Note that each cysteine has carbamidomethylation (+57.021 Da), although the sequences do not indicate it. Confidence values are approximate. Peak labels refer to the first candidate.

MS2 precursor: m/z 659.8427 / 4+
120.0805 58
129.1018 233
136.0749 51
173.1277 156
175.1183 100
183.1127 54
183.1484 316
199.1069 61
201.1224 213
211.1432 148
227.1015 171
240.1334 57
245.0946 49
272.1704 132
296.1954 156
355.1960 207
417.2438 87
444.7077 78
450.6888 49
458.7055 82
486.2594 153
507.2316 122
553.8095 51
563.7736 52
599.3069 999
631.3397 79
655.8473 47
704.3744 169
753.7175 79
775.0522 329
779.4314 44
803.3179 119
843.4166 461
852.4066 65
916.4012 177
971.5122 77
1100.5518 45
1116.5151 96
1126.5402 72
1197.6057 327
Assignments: y1 +R = 175.1183; y3 +LE = 417.2438; y5 +VD = 631.3397; y7 +PD = 843.4166; y8 +K = 971.5122; y8^2 = 486.2594; y9 +E = 1100.5518; y10 +P = 1197.6057; y10^2 = 599.3069; y11^2 +I = 655.8473; y12^2 +P = 704.3744; y20^3 = 775.0522; b2 +IS = 201.1224; b10 = 1116.5151; b2-18 = 183.1127; b3-18 = 296.1954; a2 = 173.1277; int IP-28 = 183.1484; int PE-28 = 199.1069; int IP = 211.1432; int PE = 227.1015; int PM[Oxidation] = 245.0946; int PEK = 355.1960
Possible peptides:
  ISIPM[Oxidation]DKEGEIPIPEKPDVDLER (almost certain)
Chemical formula: C115H190N28O40S | Share of listed intensity explained: 75% | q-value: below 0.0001

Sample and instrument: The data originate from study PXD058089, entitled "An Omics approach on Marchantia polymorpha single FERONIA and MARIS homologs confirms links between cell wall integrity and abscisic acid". Species sampled: Marchantia polymorpha. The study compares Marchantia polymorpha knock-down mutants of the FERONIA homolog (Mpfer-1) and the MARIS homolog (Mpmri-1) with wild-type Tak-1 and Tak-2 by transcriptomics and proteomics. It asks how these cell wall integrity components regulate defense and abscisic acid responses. The sample: run type: fraction series; material: thallus with rhizoids; pooled conditions: Tak-1, Tak-2, Mpfer-1, Mpmri-1; extract: strong cation exchange fractionation; fraction: SCX fraction 8. Protein cleavage by trypsin. Fragmentation: HCD; instrument: Q Exactive Plus.